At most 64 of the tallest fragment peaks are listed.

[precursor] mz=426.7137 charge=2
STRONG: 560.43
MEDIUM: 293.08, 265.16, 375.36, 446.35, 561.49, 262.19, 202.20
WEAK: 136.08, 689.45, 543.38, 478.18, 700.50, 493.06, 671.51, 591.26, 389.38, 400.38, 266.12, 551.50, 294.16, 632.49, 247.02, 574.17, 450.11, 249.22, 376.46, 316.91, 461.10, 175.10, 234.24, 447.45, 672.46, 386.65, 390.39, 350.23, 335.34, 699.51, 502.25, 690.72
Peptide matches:
  YENALSR, confident
Mods: none | Molecular formula: C36H57N11O13 | Calculated mass: 851.4137 Da | Precursor error: -1.0 ppm | Share of listed intensity explained: 81% | Bonds covered: 5 of 6 | Observed mass: 851.413 Da | Residues whose order the peaks leave open: S6-R7
Annotation: 262.19: y(2) | 375.36: y(3) | 446.35: y(4) | 560.43: y(5) | 689.45: y(6) | 293.08: b(2) | 478.18: b(4) | 591.26: b(5) | 543.38: y(5)-NH3 | 671.51: y(6)-H2O | 389.38: b(3)-H2O | 265.16: a(2) | 376.46: y(3) iso1 | 447.45: y(4) iso1 | 561.49: y(5) iso1

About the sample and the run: The sample analysed here came from Bacillus subtilis subsp. subtilis str. 168. Conditions of this sample: strain: 168; material: cells; medium: LB; extract: anti-FLAG affinity pull-down, in-gel tryptic digest. Protein cleavage by trypsin. Acquired on Q Exactive Plus. Expect fragment mass errors of up to 0.5 m/z.